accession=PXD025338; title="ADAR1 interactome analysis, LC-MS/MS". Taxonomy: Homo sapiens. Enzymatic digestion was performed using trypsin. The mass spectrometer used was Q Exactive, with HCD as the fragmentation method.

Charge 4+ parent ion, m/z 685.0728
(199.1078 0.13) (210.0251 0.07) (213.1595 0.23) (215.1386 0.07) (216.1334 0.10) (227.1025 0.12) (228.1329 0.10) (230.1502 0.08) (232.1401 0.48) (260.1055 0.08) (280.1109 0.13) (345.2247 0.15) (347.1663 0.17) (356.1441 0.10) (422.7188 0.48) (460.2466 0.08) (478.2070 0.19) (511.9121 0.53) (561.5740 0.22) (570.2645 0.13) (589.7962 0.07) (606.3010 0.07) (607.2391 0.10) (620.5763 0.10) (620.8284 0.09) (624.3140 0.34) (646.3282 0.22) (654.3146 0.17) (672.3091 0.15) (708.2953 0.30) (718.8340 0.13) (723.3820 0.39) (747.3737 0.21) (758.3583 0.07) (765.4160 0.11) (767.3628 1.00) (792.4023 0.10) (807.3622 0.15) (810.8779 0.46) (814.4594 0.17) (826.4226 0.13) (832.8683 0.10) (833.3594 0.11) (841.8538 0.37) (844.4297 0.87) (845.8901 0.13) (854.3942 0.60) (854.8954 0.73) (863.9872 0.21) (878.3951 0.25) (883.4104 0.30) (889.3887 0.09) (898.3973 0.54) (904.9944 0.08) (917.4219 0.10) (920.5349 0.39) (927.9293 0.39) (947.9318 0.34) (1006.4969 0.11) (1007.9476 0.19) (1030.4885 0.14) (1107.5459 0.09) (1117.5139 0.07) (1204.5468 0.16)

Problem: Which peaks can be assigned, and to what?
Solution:
232.1401	y2
347.1663	y3
478.2070	y4
708.2953	y6
807.3622	y7
878.3951	y8
1006.4969	y9
1107.5459	y10
589.7962	y11(2+)
654.3146	y12(2+)
718.8340	y13(2+)
767.3628	y14(2+)
511.9121	y14(3+)
810.8779	y15(2+)
854.3942	y16(2+)
927.9293	y17(2+)
1007.9476	y18(2+)
216.1334	b2
624.3140	b6
723.3820	b7
883.4104	b8
1030.4885	b9
1117.5139	b10
1204.5468	b11
758.3583	y14-18(2+)
845.8901	y16-17(2+)
199.1078	b2-17
606.3010	b6-18
227.1025	int. PE
230.1502	int. TK
260.1055	int. VC(+57.02)
356.1441	int. PEE
854.8954	y16(2+) M+1

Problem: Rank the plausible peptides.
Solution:
  SKGFGFVC(+57.02)FSSPEEATKAVTEMN(+0.98)GR (99%)

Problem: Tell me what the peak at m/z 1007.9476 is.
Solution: Peak at m/z 1007.9476, assigned y18(2+): the last 18 residues (CFSSPEEATKAVTEMNGR), charge 2+.